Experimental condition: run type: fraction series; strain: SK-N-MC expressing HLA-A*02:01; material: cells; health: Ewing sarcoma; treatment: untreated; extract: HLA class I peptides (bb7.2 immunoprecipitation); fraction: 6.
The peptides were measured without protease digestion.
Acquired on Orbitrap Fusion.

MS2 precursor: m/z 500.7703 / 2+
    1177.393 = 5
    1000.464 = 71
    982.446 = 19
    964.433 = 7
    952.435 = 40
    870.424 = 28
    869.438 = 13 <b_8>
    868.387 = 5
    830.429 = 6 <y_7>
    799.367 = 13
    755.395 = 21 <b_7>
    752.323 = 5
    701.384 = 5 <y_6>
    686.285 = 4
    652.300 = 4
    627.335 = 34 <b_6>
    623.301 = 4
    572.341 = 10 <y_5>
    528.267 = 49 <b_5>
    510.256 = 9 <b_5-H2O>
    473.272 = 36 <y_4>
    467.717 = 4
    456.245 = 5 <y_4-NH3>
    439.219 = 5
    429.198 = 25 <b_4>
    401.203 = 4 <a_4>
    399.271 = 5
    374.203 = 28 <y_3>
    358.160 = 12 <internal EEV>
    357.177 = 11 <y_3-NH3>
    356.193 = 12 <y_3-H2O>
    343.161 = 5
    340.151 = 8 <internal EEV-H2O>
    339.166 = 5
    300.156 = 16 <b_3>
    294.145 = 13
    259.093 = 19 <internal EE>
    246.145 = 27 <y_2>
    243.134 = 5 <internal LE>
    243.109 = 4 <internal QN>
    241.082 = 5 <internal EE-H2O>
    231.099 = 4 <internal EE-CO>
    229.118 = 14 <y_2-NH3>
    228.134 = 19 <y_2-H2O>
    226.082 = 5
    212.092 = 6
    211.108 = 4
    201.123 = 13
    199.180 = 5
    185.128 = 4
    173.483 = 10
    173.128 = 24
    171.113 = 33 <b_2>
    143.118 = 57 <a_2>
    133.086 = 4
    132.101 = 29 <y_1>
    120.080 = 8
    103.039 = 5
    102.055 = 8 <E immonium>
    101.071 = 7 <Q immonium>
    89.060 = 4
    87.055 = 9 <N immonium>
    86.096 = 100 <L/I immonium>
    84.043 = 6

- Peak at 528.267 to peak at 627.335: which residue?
  The residue matching the gap of 99.068 is valine (V), residue mass 99.068.

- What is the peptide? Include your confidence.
  GLEEVVQNL, 0.99